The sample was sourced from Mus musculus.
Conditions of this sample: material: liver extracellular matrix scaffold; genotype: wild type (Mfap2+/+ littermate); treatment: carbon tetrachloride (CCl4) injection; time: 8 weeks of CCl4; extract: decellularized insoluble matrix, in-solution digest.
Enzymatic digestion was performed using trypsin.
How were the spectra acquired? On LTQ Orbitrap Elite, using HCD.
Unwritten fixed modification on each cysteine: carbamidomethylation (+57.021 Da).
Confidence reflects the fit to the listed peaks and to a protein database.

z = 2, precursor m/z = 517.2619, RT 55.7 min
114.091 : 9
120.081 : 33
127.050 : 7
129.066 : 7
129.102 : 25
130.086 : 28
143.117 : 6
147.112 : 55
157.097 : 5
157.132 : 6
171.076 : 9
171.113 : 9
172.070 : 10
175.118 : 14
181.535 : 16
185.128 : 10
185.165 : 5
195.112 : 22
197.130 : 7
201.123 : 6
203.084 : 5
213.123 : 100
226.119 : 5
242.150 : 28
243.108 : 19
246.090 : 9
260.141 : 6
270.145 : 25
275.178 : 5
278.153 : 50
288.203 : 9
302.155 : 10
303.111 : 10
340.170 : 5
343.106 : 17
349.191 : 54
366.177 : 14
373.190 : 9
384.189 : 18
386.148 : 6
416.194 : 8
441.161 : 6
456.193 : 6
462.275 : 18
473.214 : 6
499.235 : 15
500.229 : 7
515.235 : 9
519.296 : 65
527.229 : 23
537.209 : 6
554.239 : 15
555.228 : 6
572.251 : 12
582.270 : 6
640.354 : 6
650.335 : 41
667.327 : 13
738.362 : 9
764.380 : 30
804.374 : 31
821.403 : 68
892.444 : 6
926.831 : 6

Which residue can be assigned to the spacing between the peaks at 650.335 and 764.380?
The step is 114.045; asparagine (N) has residue mass 114.043 and matches it.

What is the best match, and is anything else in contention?
#1 (fo)-IAGNMGLAMK (90%)

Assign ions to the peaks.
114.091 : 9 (a1)
120.081 : 33 (n/a)
127.050 : 7 (n/a)
129.066 : 7 (int(AG))
129.102 : 25 (y1-H2O)
130.086 : 28 (y1-NH3)
143.117 : 6 (int(GL-CO))
147.112 : 55 (y1)
157.097 : 5 (n/a)
157.132 : 6 (n/a)
171.076 : 9 (n/a)
171.113 : 9 (int(GL))
172.070 : 10 (int(GN))
175.118 : 14 (n/a)
181.535 : 16 (n/a)
185.128 : 10 (a2)
185.165 : 5 (n/a)
195.112 : 22 (b2-H2O)
197.130 : 7 (n/a)
201.123 : 6 (n/a)
203.084 : 5 (int(AM))
213.123 : 100 (b2)
226.119 : 5 (n/a)
242.150 : 28 (a3)
243.108 : 19 (int(AGN))
246.090 : 9 (int(NM))
260.141 : 6 (y2-H2O)
270.145 : 25 (b3)
275.178 : 5 (n/a)
278.153 : 50 (y2)
288.203 : 9 (n/a)
302.155 : 10 (int(MGL))
303.111 : 10 (int(GNM))
340.170 : 5 (n/a)
343.106 : 17 (n/a)
349.191 : 54 (y3)
366.177 : 14 (b4-H2O)
373.190 : 9 (int(MGLA))
384.189 : 18 (b4)
386.148 : 6 (n/a)
416.194 : 8 (int(NMGL))
441.161 : 6 (n/a)
456.193 : 6 (n/a)
462.275 : 18 (y4)
473.214 : 6 (n/a)
499.235 : 15 (n/a)
500.229 : 7 (n/a)
515.235 : 9 (b5)
519.296 : 65 (y5)
527.229 : 23 (n/a)
537.209 : 6 (n/a)
554.239 : 15 (b6-H2O)
555.228 : 6 (b6-NH3)
572.251 : 12 (b6)
582.270 : 6 (n/a)
640.354 : 6 (n/a)
650.335 : 41 (y6)
667.327 : 13 (b7-H2O)
738.362 : 9 (b8-H2O)
764.380 : 30 (y7)
804.374 : 31 (y8-NH3)
821.403 : 68 (y8)
892.444 : 6 (y9)
926.831 : 6 (n/a)

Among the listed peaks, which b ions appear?
b2, b3, b4, b5 and b6.

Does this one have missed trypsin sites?
The peptide contains none.

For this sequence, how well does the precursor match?
The theoretical value, m/z 517.2621, yields a relative error of -0.4 ppm.